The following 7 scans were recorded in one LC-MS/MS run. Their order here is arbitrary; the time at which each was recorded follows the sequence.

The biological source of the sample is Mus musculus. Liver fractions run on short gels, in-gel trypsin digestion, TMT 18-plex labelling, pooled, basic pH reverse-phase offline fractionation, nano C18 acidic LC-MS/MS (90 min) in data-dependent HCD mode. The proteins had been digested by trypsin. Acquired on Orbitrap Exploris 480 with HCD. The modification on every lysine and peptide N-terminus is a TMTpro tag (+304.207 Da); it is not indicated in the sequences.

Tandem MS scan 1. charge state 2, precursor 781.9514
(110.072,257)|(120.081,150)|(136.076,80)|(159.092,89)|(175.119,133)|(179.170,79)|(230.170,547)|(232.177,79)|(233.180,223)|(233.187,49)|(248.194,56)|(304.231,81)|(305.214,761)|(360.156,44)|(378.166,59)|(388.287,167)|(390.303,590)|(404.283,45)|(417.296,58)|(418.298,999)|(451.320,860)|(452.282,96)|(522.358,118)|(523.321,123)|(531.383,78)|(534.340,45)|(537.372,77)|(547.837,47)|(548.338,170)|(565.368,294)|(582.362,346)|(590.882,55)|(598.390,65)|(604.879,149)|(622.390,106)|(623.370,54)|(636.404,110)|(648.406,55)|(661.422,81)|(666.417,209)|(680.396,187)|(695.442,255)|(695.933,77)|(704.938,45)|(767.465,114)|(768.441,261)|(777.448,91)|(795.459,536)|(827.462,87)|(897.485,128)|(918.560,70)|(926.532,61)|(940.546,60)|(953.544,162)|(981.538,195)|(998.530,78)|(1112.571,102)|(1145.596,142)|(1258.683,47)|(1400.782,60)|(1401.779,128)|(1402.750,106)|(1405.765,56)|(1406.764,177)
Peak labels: 120.08 immonium F | 159.09 immonium W | 305.21 cleaved tag | 360.16 internal FTE-H2O | 378.17 internal FTE | 390.30 a_1 | 418.30 b_1 | 451.32 y_1 | 537.37 a_2 | 565.37 b_2 | 582.36 y_2 | 648.41 b_3-H2O | 666.42 b_3 | 767.47 a_4 | 768.44 y_3 | 777.45 b_4-H2O | 795.46 b_4 | 897.49 y_4 | 953.54 a_5 | 981.54 b_5 | 998.53 y_5 | 1112.57 b_6 | 1145.60 y_6
Top candidate: IFTEWMK
Conf.: near certain, 99%
Next best: none in contention
Probable co-eluting peptide: LFDFVNAK (2+, m/z 781.47): 522.36 y_2 | 636.40 y_3 | 680.40 b_3 | 827.46 b_4 | 926.53 b_5
RT (min): 70.5

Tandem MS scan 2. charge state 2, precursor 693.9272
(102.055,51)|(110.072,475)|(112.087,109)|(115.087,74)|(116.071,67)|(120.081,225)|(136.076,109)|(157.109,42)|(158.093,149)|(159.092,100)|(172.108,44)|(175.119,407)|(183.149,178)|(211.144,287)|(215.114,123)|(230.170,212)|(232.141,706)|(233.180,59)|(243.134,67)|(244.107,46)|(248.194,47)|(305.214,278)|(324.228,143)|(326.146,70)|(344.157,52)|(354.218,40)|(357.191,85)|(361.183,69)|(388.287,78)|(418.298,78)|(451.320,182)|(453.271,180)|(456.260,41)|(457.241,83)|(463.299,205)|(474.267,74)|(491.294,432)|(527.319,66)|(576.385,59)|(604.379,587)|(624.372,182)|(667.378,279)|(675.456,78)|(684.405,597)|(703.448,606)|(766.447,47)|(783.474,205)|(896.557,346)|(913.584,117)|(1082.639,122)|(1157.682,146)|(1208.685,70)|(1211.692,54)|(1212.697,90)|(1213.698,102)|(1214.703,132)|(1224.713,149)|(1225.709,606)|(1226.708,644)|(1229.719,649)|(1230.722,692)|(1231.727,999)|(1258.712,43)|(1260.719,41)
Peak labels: 102.06 immonium E | 112.09 immonium R-NH3 | 157.11 y_1-H2O | 158.09 y_1-NH3 | 159.09 immonium W | 175.12 y_1 | 183.15 internal PL-CO | 211.14 internal PL | 215.11 y_2-NH3 | 232.14 y_2 | 243.13 internal LE | 305.21 cleaved tag | 324.23 internal PLL | 344.16 y_3-NH3 | 361.18 y_3 | 453.27 internal PLLE | 456.26 y_4-H2O | 457.24 y_4-NH3 | 463.30 a_1 | 474.27 y_4 | 491.29 b_1 | 576.39 a_2 | 604.38 b_2 | 667.38 y_6-NH3 | 675.46 a_3 | 684.41 y_6 | 703.45 b_3 | 766.45 y_7-NH3 | 783.47 y_7 | 896.56 y_8 | 913.58 b_5
Top candidate: WLVPLLEGR
Conf.: near certain, 99%
Next best: none in contention
RT (min): 85.0

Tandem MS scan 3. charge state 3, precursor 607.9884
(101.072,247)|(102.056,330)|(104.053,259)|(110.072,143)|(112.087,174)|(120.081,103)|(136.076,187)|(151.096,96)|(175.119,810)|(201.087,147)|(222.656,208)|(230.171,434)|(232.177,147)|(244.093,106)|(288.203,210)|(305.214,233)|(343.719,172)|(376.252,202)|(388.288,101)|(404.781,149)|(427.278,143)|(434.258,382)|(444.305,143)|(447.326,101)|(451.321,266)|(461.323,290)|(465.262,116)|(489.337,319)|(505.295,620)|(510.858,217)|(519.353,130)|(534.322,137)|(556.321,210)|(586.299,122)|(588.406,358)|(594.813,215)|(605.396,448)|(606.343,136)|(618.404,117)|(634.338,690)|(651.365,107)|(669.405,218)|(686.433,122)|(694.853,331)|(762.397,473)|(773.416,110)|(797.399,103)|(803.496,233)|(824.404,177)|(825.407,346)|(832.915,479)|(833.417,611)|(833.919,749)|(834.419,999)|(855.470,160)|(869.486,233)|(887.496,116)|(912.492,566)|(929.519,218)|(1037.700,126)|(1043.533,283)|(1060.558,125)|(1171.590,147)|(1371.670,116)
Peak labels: 101.07 immonium Q | 102.06 immonium E | 104.05 immonium M | 112.09 immonium R-NH3 | 175.12 y_1 | 201.09 internal AE | 222.66 y_3++ | 244.09 internal GGE | 288.20 y_2 | 305.21 cleaved tag | 343.72 y_5++ | 427.28 y_3-NH3 | 434.26 b_1 | 444.31 y_3 | 465.26 y_8++ | 505.30 b_2 | 556.32 y_4-NH3 | 586.30 y_10-NH3++ | 594.81 y_10++ | 606.34 a_3 | 634.34 b_3 | 669.41 y_5-NH3 | 686.43 y_5 | 694.85 y_12++ | 762.40 b_4 | 855.47 y_7-NH3 | 912.49 y_8-NH3 | 929.52 y_8 | 1043.53 y_9-NH3 | 1060.56 y_9 | 1171.59 y_10-NH3 | 1371.67 y_12-NH3
Top candidate: EAEQMGGELERLR
Conf.: near certain, 99%
Next best: none in contention
RT (min): 35.3

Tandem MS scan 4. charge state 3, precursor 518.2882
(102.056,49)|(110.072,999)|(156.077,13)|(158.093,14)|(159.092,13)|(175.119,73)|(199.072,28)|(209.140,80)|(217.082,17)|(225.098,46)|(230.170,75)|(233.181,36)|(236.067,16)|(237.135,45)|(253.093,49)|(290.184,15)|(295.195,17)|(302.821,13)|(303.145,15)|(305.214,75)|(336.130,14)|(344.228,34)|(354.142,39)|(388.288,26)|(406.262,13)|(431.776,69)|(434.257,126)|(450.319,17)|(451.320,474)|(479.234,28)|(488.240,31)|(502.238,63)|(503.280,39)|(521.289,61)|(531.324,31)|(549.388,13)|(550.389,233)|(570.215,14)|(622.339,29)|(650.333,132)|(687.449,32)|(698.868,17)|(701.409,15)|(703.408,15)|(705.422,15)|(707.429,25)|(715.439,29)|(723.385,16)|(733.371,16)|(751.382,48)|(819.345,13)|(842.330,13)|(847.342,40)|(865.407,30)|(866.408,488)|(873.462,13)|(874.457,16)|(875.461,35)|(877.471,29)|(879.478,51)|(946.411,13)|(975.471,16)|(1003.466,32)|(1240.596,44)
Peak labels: 102.06 immonium E | 110.07 immonium H | 199.07 internal SE-H2O | 209.14 internal HV-CO | 217.08 internal SE | 225.10 internal DH-CO | 237.14 internal HV | 253.09 internal DH | 305.21 cleaved tag | 336.13 internal TDH-H2O | 344.23 y_3++ | 354.14 internal TDH | 406.26 a_1 | 434.26 b_1 | 451.32 y_1 | 502.24 b_6++ | 503.28 b_2-H2O | 521.29 b_2 | 550.39 y_2 | 622.34 a_3 | 650.33 b_3 | 687.45 y_3 | 723.39 a_4 | 733.37 b_4-H2O | 751.38 b_4 | 866.41 b_5 | 975.47 a_6 | 1003.47 b_6
Top candidate: ESETDHVK
Conf.: near certain, 99%
Next best: none in contention
RT (min): 10.1

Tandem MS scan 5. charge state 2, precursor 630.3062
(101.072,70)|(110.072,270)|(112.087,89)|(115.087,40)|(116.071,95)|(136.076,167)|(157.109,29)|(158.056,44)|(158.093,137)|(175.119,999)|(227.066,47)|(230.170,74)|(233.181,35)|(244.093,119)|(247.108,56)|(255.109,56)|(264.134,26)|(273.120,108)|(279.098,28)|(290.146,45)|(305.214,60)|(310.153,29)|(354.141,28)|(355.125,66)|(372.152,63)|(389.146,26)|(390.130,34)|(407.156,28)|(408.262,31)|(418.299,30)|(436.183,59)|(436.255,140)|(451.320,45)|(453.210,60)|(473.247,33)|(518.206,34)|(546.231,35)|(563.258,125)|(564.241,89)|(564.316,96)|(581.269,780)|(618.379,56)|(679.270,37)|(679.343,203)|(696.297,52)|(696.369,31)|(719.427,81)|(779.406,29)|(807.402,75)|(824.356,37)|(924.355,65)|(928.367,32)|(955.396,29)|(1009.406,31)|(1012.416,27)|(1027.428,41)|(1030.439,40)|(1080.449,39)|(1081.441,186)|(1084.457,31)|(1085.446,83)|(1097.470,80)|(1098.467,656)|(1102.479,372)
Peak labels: 101.07 immonium Q | 112.09 immonium R-NH3 | 136.08 immonium Y | 157.11 y_1-H2O | 158.09 y_1-NH3 | 175.12 y_1 | 244.09 internal QD | 273.12 y_2-NH3 | 279.10 internal YD | 290.15 y_2 | 305.21 cleaved tag | 372.15 internal QDQ | 407.16 internal DQY | 408.26 a_1 | 436.18 y_3-NH3 | 436.26 b_1 | 453.21 y_3 | 563.26 y_4-H2O | 564.24 y_4-NH3 | 564.32 b_2 | 581.27 y_4 | 679.27 y_5-NH3 | 679.34 b_3 | 696.30 y_5 | 779.41 a_4 | 807.40 b_4 | 824.36 y_6
Top candidate: MQDQYDR
Conf.: near certain, 99%
Next best: none in contention
RT (min): 10.5

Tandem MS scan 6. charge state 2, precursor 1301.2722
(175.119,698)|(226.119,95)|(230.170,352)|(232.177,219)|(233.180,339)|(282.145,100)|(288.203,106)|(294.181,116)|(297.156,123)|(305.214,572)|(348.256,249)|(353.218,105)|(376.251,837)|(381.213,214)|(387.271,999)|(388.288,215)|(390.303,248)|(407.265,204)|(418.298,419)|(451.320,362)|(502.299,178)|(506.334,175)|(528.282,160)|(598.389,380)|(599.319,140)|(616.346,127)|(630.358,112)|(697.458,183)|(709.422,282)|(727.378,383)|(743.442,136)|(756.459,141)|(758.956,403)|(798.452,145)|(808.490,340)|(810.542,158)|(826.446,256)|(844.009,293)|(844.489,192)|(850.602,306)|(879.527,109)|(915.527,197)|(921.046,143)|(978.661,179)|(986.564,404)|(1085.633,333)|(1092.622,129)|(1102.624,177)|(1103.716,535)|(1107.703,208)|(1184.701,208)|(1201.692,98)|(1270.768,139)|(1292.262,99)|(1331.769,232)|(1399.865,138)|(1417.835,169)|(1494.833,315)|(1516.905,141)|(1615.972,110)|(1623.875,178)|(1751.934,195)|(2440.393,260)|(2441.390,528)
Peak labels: 175.12 y_1 | 288.20 y_2 | 305.21 cleaved tag | 387.27 y_3 | 390.30 a_1 | 418.30 b_1 | 502.30 y_4 | 630.36 y_5 | 743.44 y_6 | 808.49 b_8++ | 844.01 b_9++ | 844.49 y_7 | 850.60 b_2 | 879.53 b_10++ | 915.53 y_8 | 921.05 b_11-H2O++ | 978.66 b_3 | 986.56 y_9 | 1085.63 y_10 | 1092.62 y_16++ | 1107.70 b_4 | 1184.70 y_11 | 1270.77 b_5 | 1292.26 precursor-H2O++ | 1331.77 y_12 | 1417.84 b_6 | 1494.83 y_13 | 1516.91 b_7 | 1615.97 b_8 | 1623.88 y_14 | 1751.93 y_15
Top candidate: LKQEYFVVAATLQDVIR
Conf.: near certain, 99%
Next best: none in contention
Probable co-eluting peptide: APPSVFAQVPQAPPVLVFK (2+, m/z 1300.78): 451.32 y_1 | 598.39 y_2 | 697.46 y_3 | 756.46 b_5 | 810.54 y_4 | 1102.62 b_8 | 1103.72 y_7 | 1201.69 b_9 | 1399.87 y_10
RT (min): 93.4

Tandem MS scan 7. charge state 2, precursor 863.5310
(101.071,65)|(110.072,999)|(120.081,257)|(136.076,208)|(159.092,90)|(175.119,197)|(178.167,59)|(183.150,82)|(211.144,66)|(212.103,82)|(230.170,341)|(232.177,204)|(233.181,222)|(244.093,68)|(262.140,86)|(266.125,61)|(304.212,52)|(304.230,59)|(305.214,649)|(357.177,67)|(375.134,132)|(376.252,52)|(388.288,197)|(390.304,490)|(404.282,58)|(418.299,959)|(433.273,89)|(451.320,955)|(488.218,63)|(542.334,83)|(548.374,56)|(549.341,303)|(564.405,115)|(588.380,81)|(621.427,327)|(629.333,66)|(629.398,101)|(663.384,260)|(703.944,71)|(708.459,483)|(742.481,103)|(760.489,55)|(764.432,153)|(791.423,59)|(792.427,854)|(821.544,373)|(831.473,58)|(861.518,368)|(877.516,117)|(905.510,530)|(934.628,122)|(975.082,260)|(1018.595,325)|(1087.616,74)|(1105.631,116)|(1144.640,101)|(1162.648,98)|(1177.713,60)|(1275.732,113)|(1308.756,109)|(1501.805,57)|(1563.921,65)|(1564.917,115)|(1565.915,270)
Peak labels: 244.09 internal NE | 305.21 cleaved tag | 357.18 internal NEI | 375.13 internal MNE | 390.30 a_1 | 418.30 b_1 | 451.32 y_1 | 488.22 internal MNEI | 549.34 b_2 | 564.41 y_2 | 621.43 y_3 | 663.38 b_3 | 708.46 y_4 | 764.43 a_4 | 792.43 b_4 | 821.54 y_5 | 877.52 a_5 | 905.51 b_5 | 934.63 y_6 | 1018.60 b_6 | 1087.62 b_7-H2O | 1105.63 b_7 | 1144.64 b_8-H2O | 1162.65 b_8 | 1177.71 y_8 | 1275.73 b_9 | 1308.76 y_9
Top candidate: IMNEILSGIK
Conf.: near certain, 99%
Next best: none in contention
RT (min): 86.9